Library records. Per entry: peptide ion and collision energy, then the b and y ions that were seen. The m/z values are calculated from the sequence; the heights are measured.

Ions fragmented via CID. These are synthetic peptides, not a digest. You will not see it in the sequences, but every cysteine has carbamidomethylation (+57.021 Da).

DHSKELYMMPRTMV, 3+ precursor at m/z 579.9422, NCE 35
[603.328,999] y5
[568.249,480] b9^2
[734.369,370] y6
[502.729,310] b8^2
[865.409,240] y7
[571.282,200] y9^2
[810.870,200] b13^2
[743.367,170] y12^2
[437.209,120] b7^2
[350.174,90] y3
[811.896,90] y13^2
[253.093,80] b2
[873.410,80] b7
[1004.451,70] b8
[302.168,60] y5^2
[367.688,50] y6^2
[506.276,50] y4
[710.347,50] b6
[745.350,50] b12^2
[468.220,30] b4
[514.740,30] y8^2
[699.851,30] y11^2
[1028.473,30] y8
[234.614,20] b4^2
[249.127,20] y2
[340.125,20] b3
[355.677,20] b6^2
[433.208,20] y7^2
[597.263,20] b5
[694.826,20] b11^2
[1135.491,20] b9

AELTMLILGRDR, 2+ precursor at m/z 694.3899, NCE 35
[659.343,999] b6
[594.350,989] y10^2
[1213.661,709] b11
[616.353,140] y5
[537.808,130] y9^2
[487.284,110] y8^2
[729.437,100] y6
[290.146,90] y2
[415.219,80] b4
[503.268,80] y4
[772.427,80] b7
[1098.634,80] b10
[314.171,70] b3
[546.259,70] b5
[842.521,70] y7
[607.334,50] b11^2
[885.511,40] b8
[973.561,40] y8
[365.222,30] y6^2
[421.764,30] y7^2
[942.533,30] b9
[201.087,20] b2
[446.247,20] y3
[549.821,20] b10^2
[1074.609,20] y9
[1187.693,20] y10

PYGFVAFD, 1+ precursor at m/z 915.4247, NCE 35
[782.387,999] b7
[635.319,719] b6
[564.282,430] b5
[465.213,210] b4
[318.145,90] b3
[655.309,40] y6
[451.219,30] y4
[818.372,30] y7
[598.287,20] y5

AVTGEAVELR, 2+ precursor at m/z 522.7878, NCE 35
[437.735,999] y8^2
[874.463,731] y8
[417.246,410] y3
[516.314,392] y4
[587.351,357] y5
[773.415,303] y7
[288.203,250] y2
[458.225,214] b5
[628.330,214] b7
[171.113,143] b2
[272.160,125] b3
[716.394,125] y6
[175.119,107] y1
[757.373,107] b8
[870.457,89] b9
[358.701,71] y6^2
[487.269,71] y9^2
[529.262,71] b6
[329.182,36] b4
[387.211,18] y7^2

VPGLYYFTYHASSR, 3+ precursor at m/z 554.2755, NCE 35
[732.849,999] y12^2
[647.796,583] y10^2
[781.375,500] y13^2
[420.220,125] y4
[704.338,125] y11^2
[279.143,83] y5^2
[484.733,83] y8^2
[530.297,83] b5
[566.265,83] y9^2
[621.303,83] b10^2
[349.183,42] y3
[656.822,42] b11^2
[821.390,42] y7

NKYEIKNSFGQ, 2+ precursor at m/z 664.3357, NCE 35
[1085.526,999] y9
[922.463,619] y8
[680.336,519] y6
[793.420,500] y7
[648.335,390] b5
[406.208,280] b3
[535.251,270] b4
[776.430,180] b6
[243.145,150] b2
[1124.573,150] b9
[607.314,140] y10^2
[1181.595,140] b10
[552.241,120] y5
[388.719,110] b6^2
[591.301,80] b10^2
[977.505,80] b8
[562.790,70] b9^2
[351.166,50] y3
[204.098,40] y2
[438.198,40] y4
[890.473,40] b7
[445.740,30] b7^2
[489.256,30] b8^2
[543.267,10] y9^2

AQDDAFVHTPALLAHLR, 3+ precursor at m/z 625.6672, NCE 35
[838.449,999] y15^2
[614.370,310] y11^2
[780.936,140] y14^2
[496.299,100] y4
[687.904,70] y12^2
[564.835,60] y10^2
[609.383,60] y5
[723.422,60] y13^2
[890.557,60] y8
[200.103,40] b2
[425.262,40] y3
[445.782,40] y8^2
[315.130,20] b3
[430.157,20] b4
[501.194,20] b5
[577.267,20] b11^2
[690.351,20] b13^2
[722.467,20] y6
[794.399,20] b15^2
[850.941,20] b16^2
[985.437,20] b9
[991.605,20] y9
[493.222,10] b9^2
[884.390,10] b8

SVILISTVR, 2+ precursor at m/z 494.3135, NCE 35
[575.351,999] y5
[462.267,619] y4
[401.263,380] y7^2
[413.276,380] b4
[526.360,360] b5
[801.519,340] y7
[688.435,320] y6
[300.192,210] b3
[375.235,170] y3
[187.108,140] b2
[613.392,100] b6
[175.119,70] y1
[274.187,60] y2
[231.637,50] y4^2
[450.797,40] y8^2
[813.508,40] b8
[714.440,30] b7
[288.179,20] y5^2

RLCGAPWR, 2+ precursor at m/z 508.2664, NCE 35
[558.282,999] b5
[841.414,819] b7
[859.424,420] y7
[175.119,350] y1
[746.340,270] y6
[487.245,230] b4
[458.251,170] y3
[586.310,130] y5
[655.334,120] b6
[430.223,80] b3
[529.288,70] y4
[270.192,40] b2
[279.644,20] b5^2
[328.171,20] b6^2
[361.198,20] y2
[373.674,20] y6^2
[421.211,20] b7^2

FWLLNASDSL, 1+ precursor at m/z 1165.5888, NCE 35
[1034.494,999] b9
[947.462,170] b8
[745.403,150] b6
[832.441,140] y8
[719.357,100] y7
[606.273,80] y6
[674.366,60] b5
[1018.520,60] y9
[447.239,30] b3
[560.323,30] b4
[492.230,20] y5